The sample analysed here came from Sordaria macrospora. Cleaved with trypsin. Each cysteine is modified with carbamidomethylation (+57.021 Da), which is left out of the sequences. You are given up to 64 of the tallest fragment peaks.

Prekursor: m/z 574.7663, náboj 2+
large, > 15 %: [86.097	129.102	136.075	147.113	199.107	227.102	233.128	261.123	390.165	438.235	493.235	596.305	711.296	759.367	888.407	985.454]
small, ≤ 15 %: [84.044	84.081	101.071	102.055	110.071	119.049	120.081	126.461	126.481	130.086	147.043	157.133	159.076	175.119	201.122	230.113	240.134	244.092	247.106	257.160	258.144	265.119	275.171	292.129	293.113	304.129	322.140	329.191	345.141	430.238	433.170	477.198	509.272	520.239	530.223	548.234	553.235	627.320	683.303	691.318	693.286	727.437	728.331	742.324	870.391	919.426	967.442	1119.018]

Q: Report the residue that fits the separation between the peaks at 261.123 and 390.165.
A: Gap of 129.042 observed, consistent with residue mass 129.043 for glutamate (E).

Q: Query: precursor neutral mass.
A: Taking the proton mass 1.00728 off the m/z and then multiplying by 2 gives 1147.518 Da.

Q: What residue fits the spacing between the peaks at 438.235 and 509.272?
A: Gap 71.037: alanine (A), residue mass 71.037.

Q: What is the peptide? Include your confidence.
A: YPEYSAYQK - 0.99

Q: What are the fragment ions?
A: imm. E-H2O at 84.04; imm. K-NH3 at 84.08; imm. Q at 101.07; imm. E at 102.06; y1-H2O at 129.10; y1-NH3 at 130.09; imm. Y at 136.08; y1 at 147.11; internal SA at 159.08; internal PE-CO at 199.11; internal PE at 227.10; a2 at 233.13; y2-H2O at 257.16; y2-NH3 at 258.14; b2 at 261.12; internal EY-CO at 265.12; y2 at 275.17; internal YQ at 292.13; internal EY at 293.11; internal YSA-H2O at 304.13; internal YSA at 322.14; b3 at 390.17; y3 at 438.24; internal PEYS at 477.20; y8++ at 493.24; y4 at 509.27; internal PEYSA at 548.23; y5 at 596.31; a6 at 683.30; b6-H2O at 693.29; b6 at 711.30; y6 at 759.37; y7-H2O at 870.39; y7 at 888.41; y8-H2O at 967.44; y8 at 985.45

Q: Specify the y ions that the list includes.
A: y1, y2, y3, y4, y5, y6, y7 and y8.

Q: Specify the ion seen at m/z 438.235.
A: m/z 438.235 corresponds to y3, i.e. the last 3 residues (YQK), charge 1+.

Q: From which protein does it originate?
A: DUF1295-domain-containing protein (SMACR_00167, A0A8S8ZFG2), residues 315 to 323.